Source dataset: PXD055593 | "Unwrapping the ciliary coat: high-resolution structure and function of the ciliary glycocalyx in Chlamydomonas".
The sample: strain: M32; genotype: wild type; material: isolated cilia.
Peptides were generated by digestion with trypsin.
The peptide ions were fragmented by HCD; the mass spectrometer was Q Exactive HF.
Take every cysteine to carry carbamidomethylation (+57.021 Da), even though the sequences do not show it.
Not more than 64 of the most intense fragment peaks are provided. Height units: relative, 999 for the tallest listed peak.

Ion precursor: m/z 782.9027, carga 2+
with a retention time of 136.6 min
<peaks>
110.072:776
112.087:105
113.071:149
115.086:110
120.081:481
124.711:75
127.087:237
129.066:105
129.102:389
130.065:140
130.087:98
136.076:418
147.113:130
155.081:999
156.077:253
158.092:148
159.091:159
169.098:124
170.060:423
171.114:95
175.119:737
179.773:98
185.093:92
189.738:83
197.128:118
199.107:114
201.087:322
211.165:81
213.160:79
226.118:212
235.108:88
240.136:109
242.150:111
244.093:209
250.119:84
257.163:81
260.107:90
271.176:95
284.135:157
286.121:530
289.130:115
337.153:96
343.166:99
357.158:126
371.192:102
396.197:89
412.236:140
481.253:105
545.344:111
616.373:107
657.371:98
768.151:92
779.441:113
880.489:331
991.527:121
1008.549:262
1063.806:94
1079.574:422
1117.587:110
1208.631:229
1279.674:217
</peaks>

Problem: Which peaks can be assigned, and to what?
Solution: y1 +R 175.119, y5 545.344, y6 +A 616.373, y7 +Y 779.441, y8 +T 880.489, y9 +Q 1008.549, y10 +A 1079.574, y11 +E 1208.631, y12 +A 1279.674, b2 +PG 155.081, b3 +M 286.121, b4 +A 357.158, y1-17 158.092, y2-17 271.176, y9-17 991.527, a2 127.087, int(AV) 171.114, int(AE) 201.087, int(VL) 213.160, int(YA) 235.108, int(GMA) 260.107, immonium R-17 112.087, immonium Y 136.076

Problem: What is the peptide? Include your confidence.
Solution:
1. PGMAEAQTYASAVLR - firm, 99%

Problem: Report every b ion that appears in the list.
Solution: b2, b3 and b4.

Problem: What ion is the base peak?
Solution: m/z 155.081 is identified as b2, representing the first 2 residues (PG), charge 1+.

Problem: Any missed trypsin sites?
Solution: There are none.